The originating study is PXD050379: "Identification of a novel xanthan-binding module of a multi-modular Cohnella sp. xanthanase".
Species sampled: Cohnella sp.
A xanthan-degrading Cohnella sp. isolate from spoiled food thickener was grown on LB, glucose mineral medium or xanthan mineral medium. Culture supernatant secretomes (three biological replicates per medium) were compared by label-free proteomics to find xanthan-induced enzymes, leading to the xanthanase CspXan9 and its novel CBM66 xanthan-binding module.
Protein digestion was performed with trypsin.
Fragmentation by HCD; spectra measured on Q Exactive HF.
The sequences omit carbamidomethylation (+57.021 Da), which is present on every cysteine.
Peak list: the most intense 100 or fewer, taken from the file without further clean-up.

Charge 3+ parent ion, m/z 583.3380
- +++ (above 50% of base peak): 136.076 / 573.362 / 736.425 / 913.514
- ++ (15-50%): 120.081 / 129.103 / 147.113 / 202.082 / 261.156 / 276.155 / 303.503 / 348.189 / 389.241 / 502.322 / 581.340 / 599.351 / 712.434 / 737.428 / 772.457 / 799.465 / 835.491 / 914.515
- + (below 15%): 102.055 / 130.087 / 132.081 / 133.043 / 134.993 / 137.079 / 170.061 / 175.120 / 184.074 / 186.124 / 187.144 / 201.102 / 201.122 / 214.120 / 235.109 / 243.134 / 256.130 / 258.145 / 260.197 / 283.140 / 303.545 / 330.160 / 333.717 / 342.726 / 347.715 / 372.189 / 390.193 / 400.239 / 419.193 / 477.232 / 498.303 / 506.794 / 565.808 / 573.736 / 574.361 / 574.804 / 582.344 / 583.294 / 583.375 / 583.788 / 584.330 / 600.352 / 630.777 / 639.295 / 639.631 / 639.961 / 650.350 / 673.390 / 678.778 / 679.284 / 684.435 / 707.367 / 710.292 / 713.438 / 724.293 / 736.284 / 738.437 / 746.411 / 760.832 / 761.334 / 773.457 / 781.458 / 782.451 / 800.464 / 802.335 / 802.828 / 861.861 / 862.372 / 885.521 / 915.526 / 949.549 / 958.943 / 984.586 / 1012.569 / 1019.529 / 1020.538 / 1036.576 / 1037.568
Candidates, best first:
* LRDLTLSNVYALIEK - 0.99
Modified residues: none
Formula: C79H134N20O24
Theoretical neutral mass: 1746.9880 Da
Error: +2.4 ppm
Matched intensity: 67%
Backbone bonds with an ion: 11 of 14
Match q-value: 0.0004
Ions assigned:
ion	m/z
y(1)	147.113
y(2)	276.155
y(3)	389.241
y(4)	502.322
y(5)	573.362
y(6)	736.425
y(7)	835.491
y(8)	949.549
y(9)	1036.576
b(4)	498.303
b(5)	599.351
b(6)	712.434
b(7)	799.465
b(7)^2	400.239
b(8)	913.514
b(9)	1012.569
b(9)^2	506.794
y(1)-H2O	129.103
y(1)-NH3	130.087
y(2)-H2O	258.145
y(9)-NH3	1019.529
y(12)-H2O^2	673.390
b(5)-H2O	581.340
b(6)-H2O^2	347.715
b(7)-H2O	781.458
b(7)-NH3	782.451
a(8)	885.521
a(9)	984.586
internal-SN-H2O	184.074
internal-NV-CO	186.124
internal-LS	201.122
internal-SN	202.082
internal-NV	214.120
internal-YA	235.109
internal-IE	243.134
internal-YAL	348.189
imm(E)	102.055
imm(Y)	136.076
imm(Y) 13C	137.079
y(5) 13C	574.361
b(5)-H2O 13C	582.344
b(5) 13C	600.352
b(6) 13C	713.438
y(6) 13C	737.428
y(6) 13C2	738.437
b(7) 13C	800.464
b(8) 13C	914.515
b(8) 13C2	915.526
y(9)-NH3 13C	1020.538